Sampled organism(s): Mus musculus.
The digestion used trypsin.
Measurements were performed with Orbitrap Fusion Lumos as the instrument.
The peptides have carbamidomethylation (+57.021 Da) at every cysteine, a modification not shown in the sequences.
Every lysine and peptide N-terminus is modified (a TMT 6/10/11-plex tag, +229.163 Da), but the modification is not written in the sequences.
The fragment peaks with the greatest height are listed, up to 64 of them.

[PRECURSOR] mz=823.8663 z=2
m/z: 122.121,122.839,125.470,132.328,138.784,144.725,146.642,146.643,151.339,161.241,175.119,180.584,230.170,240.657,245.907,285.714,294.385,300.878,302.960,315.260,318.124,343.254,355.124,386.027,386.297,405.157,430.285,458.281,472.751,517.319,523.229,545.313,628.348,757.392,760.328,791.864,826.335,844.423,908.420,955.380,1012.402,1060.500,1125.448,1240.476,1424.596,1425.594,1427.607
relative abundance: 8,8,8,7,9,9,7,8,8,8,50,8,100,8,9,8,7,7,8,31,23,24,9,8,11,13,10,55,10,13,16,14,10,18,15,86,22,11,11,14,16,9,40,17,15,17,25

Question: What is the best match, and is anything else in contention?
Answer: LDSM(+15.99)ESSETSCR (confidence 0.99)

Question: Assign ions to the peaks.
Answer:
175.119 → y1
230.170 → whole tag
315.260 → a1
318.124 → y2-NH3
343.254 → b1
405.157 → y3-NH3
430.285 → a2
458.281 → b2
517.319 → a3
523.229 → y4
545.313 → b3
628.348 → b4-CH4SO
757.392 → b5-CH4SO
791.864 → prec-CH4SO^2
826.335 → y7
844.423 → b6-CH4SO
908.420 → b6
955.380 → y8
1060.500 → b8-CH4SO
1125.448 → y10-CH4SO
1240.476 → y11-CH4SO